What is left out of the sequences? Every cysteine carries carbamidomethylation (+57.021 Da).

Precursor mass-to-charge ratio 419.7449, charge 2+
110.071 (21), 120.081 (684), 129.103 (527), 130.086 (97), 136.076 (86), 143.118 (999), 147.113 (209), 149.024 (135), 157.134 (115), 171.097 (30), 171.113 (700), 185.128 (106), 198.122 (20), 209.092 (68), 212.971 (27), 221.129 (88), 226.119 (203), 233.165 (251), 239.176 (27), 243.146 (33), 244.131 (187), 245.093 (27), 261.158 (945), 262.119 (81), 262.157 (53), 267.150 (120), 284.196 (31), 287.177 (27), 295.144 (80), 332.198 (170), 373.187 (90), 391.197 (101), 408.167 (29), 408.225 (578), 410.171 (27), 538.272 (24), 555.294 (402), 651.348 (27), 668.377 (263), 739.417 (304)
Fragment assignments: 147.113: y1, 261.158: y2, 408.225: y3, 555.294: y4, 668.377: y5, 739.417: y6, 171.113: b2, 284.196: b3, 129.103: y1-H2O, 130.086: y1-NH3, 243.146: y2-H2O, 244.131: y2-NH3, 391.197: y3-NH3, 538.272: y4-NH3, 651.348: y5-NH3, 143.118: a2, 157.134: internal AL-CO, 185.128: internal AL, 262.119: internal FN, 267.150: internal FF-CO, 295.144: internal FF, 332.198: internal ALF, 120.081: immonium F
Suggested sequence: VALFFNK (confident, 99%)
Modified residues: none
Monoisotopic mass: 837.4749 Da
Intensity explained: 85%
Bonds covered: 6 of 6
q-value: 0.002
Neutral mass: 837.475 Da
Specificity: one end was not made by the enzyme
Residues whose order the peaks leave open: none

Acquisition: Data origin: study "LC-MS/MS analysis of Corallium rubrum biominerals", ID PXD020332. Material from Corallium rubrum was analysed. Sample details: material: sclerites; extract: insoluble organic matrix (acetic acid insoluble); setting: aquarium-cultured colonies, 18 °C seawater. Proteolysis was carried out with trypsin. Mass spectrometer used: Q Exactive HF.